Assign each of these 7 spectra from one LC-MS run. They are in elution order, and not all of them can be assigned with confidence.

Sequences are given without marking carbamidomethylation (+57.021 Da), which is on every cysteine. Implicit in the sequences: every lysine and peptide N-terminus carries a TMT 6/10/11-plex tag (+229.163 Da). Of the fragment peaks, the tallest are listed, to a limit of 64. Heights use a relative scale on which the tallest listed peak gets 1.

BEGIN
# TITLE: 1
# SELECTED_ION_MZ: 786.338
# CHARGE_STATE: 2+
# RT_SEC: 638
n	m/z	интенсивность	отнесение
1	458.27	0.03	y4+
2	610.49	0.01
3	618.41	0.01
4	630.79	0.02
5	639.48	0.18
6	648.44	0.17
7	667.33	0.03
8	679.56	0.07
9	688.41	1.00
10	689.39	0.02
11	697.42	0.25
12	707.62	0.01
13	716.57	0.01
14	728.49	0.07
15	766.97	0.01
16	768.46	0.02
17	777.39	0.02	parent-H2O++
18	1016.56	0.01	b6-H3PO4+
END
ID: S(ph)RS(ph)RAS(ph)PVSR
Est. probability: 0.50
Lower-ranked matches: none of these 0.50

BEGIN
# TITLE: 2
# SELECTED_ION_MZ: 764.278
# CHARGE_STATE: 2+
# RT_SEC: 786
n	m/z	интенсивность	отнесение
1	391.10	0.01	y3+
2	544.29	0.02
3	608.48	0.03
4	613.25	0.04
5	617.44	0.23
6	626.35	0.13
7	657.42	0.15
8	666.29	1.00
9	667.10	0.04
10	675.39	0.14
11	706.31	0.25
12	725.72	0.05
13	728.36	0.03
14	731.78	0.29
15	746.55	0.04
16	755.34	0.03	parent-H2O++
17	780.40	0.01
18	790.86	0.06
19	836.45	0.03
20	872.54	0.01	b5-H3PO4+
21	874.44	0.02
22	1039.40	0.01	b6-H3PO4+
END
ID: S(ph)S(ph)RSYS(ph)SER
Est. probability: 0.20
Lower-ranked matches: S(ph)SRS(ph)YS(ph)SER 0.20; SS(ph)RS(ph)YS(ph)SER 0.20; none of these 0.40

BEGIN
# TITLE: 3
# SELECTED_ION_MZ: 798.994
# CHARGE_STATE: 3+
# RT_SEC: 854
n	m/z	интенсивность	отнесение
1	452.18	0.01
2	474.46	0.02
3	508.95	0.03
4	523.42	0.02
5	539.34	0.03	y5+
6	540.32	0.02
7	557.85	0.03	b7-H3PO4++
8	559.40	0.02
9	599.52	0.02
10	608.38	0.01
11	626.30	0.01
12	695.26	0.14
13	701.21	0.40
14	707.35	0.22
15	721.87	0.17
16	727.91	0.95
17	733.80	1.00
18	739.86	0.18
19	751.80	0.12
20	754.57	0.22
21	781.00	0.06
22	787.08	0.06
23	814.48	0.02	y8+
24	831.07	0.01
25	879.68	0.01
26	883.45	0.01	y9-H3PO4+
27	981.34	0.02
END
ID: QIS(ph)RHNS(ph)TTS(ph)STSSGGYR
Est. probability: 0.35
Lower-ranked matches: QIS(ph)RHNS(ph)TTSS(ph)TSSGGYR 0.10; QIS(ph)RHNS(ph)TTSST(ph)SSGGYR 0.10; none of these 0.45

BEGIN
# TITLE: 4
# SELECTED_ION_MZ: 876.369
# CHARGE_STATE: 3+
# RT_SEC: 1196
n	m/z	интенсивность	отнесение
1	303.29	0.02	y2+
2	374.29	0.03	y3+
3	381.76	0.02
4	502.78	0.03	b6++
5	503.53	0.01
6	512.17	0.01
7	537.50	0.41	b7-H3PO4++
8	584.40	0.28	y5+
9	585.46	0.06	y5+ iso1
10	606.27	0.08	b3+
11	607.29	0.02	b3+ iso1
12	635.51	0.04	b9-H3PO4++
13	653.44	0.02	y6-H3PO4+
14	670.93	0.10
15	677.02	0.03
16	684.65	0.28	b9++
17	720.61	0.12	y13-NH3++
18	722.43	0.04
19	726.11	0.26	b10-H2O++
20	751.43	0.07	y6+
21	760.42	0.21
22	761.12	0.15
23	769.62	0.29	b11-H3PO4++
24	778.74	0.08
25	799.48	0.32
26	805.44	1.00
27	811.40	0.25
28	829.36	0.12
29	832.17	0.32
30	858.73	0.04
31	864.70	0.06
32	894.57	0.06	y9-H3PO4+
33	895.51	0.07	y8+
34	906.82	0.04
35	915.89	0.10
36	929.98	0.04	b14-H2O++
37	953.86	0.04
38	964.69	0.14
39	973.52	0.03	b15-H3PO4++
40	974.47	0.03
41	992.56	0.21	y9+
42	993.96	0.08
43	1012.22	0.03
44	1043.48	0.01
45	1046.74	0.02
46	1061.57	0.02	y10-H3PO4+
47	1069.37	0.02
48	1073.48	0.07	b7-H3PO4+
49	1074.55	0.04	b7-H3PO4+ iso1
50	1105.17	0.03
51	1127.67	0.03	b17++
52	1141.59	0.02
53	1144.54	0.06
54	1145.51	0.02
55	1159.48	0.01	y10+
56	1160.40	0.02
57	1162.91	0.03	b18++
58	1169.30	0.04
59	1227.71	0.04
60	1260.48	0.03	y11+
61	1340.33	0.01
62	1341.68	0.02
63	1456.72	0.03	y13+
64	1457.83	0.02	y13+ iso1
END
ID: CTDRQNS(ph)PVTS(ph)PGSS(ph)PLAQR
Est. probability: 0.75
Lower-ranked matches: CTDRQNS(ph)PVTS(ph)PGS(ph)SPLAQR 0.20
Source protein: E3 ubiquitin-protein ligase CBL-B (CBLB, Q13191)
Position in protein: 470-489

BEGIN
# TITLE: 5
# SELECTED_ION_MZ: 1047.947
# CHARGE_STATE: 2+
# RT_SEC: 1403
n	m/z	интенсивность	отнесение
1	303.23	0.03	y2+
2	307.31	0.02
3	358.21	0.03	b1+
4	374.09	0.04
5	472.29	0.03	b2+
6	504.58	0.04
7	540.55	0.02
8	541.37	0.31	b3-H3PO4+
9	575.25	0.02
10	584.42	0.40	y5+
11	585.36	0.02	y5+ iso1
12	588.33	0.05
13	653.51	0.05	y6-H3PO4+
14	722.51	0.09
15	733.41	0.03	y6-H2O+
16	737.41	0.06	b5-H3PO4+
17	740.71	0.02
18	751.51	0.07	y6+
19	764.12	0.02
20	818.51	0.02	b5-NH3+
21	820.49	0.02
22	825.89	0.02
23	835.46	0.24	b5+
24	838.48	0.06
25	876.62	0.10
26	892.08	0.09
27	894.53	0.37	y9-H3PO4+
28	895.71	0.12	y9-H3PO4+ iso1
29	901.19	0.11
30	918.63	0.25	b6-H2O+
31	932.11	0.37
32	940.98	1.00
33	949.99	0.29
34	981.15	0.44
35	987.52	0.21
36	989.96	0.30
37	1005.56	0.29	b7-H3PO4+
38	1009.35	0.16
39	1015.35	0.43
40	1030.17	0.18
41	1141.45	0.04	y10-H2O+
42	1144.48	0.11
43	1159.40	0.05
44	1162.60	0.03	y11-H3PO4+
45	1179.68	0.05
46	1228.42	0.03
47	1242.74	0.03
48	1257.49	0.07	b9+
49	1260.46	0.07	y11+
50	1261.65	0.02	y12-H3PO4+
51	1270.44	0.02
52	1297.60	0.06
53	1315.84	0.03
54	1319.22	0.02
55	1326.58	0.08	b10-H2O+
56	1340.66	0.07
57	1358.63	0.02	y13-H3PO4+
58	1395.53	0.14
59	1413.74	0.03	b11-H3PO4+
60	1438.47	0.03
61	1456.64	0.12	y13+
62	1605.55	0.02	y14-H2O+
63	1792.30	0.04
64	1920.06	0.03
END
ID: QNS(ph)PVTS(ph)PGSS(ph)PLAQR
Est. probability: 0.90
Chemical formula: C75[13C]4H135N23[15N]O36P3
Monoisotopic mass: 2093.8788 Da
Share of listed intensity explained: 37%
Source protein: E3 ubiquitin-protein ligase CBL-B (CBLB, Q13191)
Position in protein: 474-489

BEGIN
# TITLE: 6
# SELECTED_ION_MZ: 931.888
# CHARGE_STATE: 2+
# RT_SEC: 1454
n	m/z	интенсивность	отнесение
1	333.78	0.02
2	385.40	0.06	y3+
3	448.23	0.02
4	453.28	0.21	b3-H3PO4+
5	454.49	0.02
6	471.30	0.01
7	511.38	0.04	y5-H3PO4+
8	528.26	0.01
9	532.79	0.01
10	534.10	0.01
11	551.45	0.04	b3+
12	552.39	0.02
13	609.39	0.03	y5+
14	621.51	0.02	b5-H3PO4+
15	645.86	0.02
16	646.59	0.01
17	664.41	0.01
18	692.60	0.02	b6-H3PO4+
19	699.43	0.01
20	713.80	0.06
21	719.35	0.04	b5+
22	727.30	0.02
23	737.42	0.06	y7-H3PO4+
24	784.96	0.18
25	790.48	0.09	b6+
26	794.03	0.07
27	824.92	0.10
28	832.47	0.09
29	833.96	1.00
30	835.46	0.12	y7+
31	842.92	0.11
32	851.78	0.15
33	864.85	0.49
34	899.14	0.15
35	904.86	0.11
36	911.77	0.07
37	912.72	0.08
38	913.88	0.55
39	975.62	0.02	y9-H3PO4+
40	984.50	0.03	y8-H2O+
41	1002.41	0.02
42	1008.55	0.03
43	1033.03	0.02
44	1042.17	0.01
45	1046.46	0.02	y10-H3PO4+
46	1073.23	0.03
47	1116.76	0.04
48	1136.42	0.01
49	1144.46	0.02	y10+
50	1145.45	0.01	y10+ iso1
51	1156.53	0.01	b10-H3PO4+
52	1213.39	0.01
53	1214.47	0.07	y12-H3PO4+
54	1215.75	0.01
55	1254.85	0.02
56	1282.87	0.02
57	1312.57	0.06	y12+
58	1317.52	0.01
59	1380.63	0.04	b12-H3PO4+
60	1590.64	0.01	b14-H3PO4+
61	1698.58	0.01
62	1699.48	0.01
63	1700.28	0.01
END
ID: GPS(ph)PAAAS(ph)PEGS(ph)PLR
Est. probability: 0.95
Chemical formula: C67[13C]4H119N19[15N]O32P3
Monoisotopic mass: 1861.7617 Da
Share of listed intensity explained: 22%
Source protein: GEM-interacting protein (GMIP, Q9P107)
Position in protein: 912-926

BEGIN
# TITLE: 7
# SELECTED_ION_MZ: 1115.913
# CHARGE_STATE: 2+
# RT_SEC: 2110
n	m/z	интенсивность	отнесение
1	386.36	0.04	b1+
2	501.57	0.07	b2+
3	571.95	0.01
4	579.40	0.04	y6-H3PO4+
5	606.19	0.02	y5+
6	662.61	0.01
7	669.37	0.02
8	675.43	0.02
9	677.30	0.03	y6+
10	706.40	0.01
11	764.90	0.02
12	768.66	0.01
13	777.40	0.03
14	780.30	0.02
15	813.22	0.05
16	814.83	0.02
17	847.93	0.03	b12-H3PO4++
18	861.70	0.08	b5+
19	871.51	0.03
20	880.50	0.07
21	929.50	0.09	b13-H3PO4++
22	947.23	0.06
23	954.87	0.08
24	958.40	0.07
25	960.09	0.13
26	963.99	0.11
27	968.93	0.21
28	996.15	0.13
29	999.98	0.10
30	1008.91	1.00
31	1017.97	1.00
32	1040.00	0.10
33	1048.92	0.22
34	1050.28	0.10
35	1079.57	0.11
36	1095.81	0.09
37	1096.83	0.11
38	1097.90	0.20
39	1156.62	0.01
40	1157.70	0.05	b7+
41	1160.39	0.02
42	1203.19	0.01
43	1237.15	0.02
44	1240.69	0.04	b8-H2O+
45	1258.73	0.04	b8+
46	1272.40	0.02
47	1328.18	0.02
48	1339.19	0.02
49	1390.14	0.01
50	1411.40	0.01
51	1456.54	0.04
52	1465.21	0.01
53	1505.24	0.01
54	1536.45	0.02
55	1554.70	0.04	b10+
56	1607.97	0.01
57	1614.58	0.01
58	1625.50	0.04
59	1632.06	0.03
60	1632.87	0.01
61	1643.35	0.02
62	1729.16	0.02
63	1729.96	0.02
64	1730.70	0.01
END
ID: RDSSWS(ph)ETS(ph)EAS(ph)YSGL
Est. probability: 0.40
Lower-ranked matches: RDSSWS(ph)ETS(ph)EASY(ph)SGL 0.20; RDSSWS(ph)ETS(ph)EASYS(ph)GL 0.15; RDSSWS(ph)ET(ph)SEAS(ph)YSGL 0.10; none of these 0.15
Source protein: C-X-C chemokine receptor type 3 (CXCR3, P49682)
Position in protein: 353-368

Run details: Derived from Homo sapiens. Experimental condition: strain: ALL-5 primary acute lymphoblastic leukemia cells; material: cells (G1 phase, elutriated); health: acute lymphoblastic leukemia; medium: Iscove's Modified Dulbecco's Medium with supplements; extract: phosphopeptide enriched (TiO2 and Fe-NTA). The digesting enzyme was trypsin. Acquired on Orbitrap Fusion Lumos. Expect fragment mass errors of up to 0.5 m/z.